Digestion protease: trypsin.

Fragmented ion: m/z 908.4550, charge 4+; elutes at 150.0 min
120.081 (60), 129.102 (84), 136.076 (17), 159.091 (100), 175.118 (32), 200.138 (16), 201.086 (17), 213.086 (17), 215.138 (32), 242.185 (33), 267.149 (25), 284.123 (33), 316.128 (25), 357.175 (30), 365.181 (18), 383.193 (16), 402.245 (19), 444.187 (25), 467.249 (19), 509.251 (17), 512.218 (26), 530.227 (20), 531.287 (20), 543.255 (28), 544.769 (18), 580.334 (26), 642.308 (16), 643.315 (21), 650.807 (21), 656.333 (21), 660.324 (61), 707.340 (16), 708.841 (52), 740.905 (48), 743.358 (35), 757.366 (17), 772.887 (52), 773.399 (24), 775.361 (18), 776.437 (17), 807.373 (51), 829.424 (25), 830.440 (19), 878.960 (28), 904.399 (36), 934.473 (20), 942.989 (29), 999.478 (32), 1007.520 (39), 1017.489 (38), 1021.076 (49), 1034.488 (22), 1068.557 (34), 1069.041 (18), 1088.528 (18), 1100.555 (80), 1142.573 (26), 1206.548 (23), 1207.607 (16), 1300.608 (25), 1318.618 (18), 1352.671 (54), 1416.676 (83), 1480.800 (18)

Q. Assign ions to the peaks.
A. Imm-W 159.091, y1 175.118, AE internal 201.086, a2 215.138, LK internal 242.185, WE internal 316.128, IDQ internal 357.175, b4-H2O 383.193, y3 402.245, WEQ internal 444.187, b5-H2O 530.227, y4 531.287, WEQV internal 543.255, y5-H2O 642.308, b6-H2O 643.315, y5 660.324, y12++ 708.841, y13++ 772.887, y6 807.373, y14++ 829.424, y15++ 878.960, b8 904.399, y16-NH3++ 934.473, y16++ 942.989, b9-H2O 999.478, y17++ 1007.520, b9 1017.489, y8 1034.488, y18-CH4SO++ 1068.557, b10 1088.528, y18++ 1100.555, y10 1206.548, y20++ 1207.607, b12-H2O 1300.608, b12 1318.618, y12-CH4SO 1352.671, y12 1416.676

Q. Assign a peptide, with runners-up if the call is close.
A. EIGTM(+15.99)IDQIAETLWEQVLKPLGDNLM(+15.99)EENIR
Reliability: almost certain

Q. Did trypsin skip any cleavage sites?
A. Missed cleavages: none.

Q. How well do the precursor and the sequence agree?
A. A theoretical m/z of 908.4562 puts the error at -1.3 ppm.

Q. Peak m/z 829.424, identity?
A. That peak, m/z 829.424, is y14++: the last 14 residues (LKPLGDNLMEENIR), charge 2+.